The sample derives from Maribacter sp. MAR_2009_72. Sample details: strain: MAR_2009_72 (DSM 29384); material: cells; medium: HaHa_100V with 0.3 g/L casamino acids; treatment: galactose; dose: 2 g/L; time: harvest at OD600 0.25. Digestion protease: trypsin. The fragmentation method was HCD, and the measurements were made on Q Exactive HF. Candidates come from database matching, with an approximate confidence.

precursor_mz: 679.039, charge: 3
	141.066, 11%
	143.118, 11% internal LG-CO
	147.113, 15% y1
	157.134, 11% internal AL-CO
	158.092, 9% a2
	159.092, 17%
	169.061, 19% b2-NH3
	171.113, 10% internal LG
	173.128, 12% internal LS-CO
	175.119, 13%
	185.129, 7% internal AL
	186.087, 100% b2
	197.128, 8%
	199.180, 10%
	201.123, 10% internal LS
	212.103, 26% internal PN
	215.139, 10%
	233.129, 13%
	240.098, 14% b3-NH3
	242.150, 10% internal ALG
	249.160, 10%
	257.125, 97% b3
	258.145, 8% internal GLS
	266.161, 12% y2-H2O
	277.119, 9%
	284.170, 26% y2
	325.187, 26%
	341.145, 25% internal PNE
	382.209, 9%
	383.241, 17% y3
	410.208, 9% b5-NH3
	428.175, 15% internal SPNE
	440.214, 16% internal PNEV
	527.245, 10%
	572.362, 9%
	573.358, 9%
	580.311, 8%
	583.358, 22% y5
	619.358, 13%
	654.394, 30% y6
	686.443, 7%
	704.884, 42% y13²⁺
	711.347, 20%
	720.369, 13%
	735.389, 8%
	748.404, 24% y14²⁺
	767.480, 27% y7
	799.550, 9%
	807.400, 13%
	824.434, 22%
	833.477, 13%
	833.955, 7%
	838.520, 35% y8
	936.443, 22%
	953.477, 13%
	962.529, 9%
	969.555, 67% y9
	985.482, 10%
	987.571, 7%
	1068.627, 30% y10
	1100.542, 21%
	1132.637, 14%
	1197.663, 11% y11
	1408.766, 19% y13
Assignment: ANALGLSPNEVMALASIVHK
Confidence in the match: near certain, 99%
Formula: C89H151N25O27S
Calculated monoisotopic mass: 2034.0932 Da
Explained intensity: 67%
Backbone bonds with an ion: 14 of 19
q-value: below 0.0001
Residues whose order the peaks leave open: A1-N2, L4-L6, P8-N9, S16-I17